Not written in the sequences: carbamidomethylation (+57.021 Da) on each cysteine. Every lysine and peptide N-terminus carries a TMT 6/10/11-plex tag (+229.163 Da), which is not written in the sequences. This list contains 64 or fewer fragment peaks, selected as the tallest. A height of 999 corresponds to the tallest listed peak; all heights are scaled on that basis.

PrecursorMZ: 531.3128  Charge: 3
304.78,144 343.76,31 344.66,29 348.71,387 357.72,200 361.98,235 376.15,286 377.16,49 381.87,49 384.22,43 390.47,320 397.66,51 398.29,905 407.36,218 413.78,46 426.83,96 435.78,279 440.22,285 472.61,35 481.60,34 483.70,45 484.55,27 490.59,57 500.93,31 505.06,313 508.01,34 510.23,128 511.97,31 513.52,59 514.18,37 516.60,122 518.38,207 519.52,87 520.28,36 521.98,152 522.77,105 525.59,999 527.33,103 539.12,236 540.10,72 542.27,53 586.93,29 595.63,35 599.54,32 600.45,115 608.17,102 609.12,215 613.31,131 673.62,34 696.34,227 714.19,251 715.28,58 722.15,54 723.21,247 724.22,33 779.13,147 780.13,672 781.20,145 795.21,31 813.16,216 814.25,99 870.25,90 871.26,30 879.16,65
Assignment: ALQATVGNS(-18.01)YK (highly likely, 90%)
PTMs: dehydration on S9; Elemental formula: C66[13C]8H120N16[15N]2O20; Calculated mass: 1590.9135 Da; Error: +1.9 ppm; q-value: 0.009; Protein match: Lysosome-associated membrane glycoprotein 1 (Lamp1, P11438); Species: Mus musculus
Peak annotations: 376.15: y1, 539.12: y2, 608.17: y3, 304.78: y3 2+, 722.15: y4, 779.13: y5, 390.47: y5 2+, 542.27: b3, 613.31: b4, 714.19: b5, 357.72: b5 2+, 813.16: b6, 407.36: b6 2+, 870.25: b7, 435.78: b7 2+, 527.33: b9 2+, 609.12: b10 2+, 348.71: b5-H2O 2+, 398.29: b6-H2O 2+, 514.18: a3, 377.16: y1 isotope, 540.10: y2 isotope, 715.28: b5 isotope, 814.25: b6 isotope, 871.26: b7 isotope

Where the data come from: The sample derives from Mus musculus. Proteins were proteolysed with trypsin. Fragmentation technique: CID. Expect fragment mass errors of up to 0.5 m/z.